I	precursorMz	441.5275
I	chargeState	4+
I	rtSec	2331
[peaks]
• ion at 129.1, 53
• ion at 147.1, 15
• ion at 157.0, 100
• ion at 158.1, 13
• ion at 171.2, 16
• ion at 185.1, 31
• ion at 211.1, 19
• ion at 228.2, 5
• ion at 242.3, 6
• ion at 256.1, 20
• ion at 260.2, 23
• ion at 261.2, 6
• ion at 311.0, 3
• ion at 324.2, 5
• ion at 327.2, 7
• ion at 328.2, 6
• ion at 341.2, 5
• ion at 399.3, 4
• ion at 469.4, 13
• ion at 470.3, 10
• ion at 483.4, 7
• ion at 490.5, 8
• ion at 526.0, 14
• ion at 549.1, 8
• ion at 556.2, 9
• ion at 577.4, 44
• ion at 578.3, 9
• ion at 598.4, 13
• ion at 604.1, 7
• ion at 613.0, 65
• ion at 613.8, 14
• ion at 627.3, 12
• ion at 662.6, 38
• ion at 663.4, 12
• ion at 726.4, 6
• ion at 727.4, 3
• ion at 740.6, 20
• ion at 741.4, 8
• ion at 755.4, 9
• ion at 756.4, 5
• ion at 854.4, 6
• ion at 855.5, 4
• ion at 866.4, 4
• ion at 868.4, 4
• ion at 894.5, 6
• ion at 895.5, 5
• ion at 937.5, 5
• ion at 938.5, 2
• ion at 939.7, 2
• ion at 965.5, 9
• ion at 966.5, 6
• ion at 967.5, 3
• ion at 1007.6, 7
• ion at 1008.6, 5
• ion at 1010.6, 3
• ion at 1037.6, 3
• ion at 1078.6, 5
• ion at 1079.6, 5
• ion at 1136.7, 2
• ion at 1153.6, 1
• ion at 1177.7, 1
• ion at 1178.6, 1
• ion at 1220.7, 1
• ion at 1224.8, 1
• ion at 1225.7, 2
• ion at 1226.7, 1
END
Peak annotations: {"y1": 147.1, "y2": 260.2, "y4": 470.3, "y5": 598.4, "y10++": 549.1, "y11": 1153.6, "y11++": 577.4, "y12": 1224.8, "y12++": 613.0, "y13++": 662.6, "y15++": 740.6, "b2": 185.1, "b4": 341.2, "b4++": 171.2, "b11": 937.5, "b11++": 469.4, "b12++": 526.0, "y1-H2O": 129.1, "y2-H2O": 242.3, "y10-H2O": 1078.6, "a2": 157.0, "a3": 256.1, "b11 isotope": 938.5}
Best hit: AIVGVVAGGGRIDKPILK [0.99]
Formula: C80H143N23O21
Calculated monoisotopic mass: 1762.0829 Da
Observed mass: 1762.081 Da

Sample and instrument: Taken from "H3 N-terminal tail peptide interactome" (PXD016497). The sample was prepared from Xenopus laevis. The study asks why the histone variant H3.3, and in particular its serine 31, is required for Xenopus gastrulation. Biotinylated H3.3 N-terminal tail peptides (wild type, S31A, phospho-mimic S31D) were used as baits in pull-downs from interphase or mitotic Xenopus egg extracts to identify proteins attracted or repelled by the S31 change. Experimental condition: material: egg extract; extract: biotinylated H3.3 N-terminal tail peptide pull-down, streptavidin beads. Protease for the digest: trypsin. Setup: Orbitrap Fusion, HCD. Fragment m/z values are accurate only to about 0.5.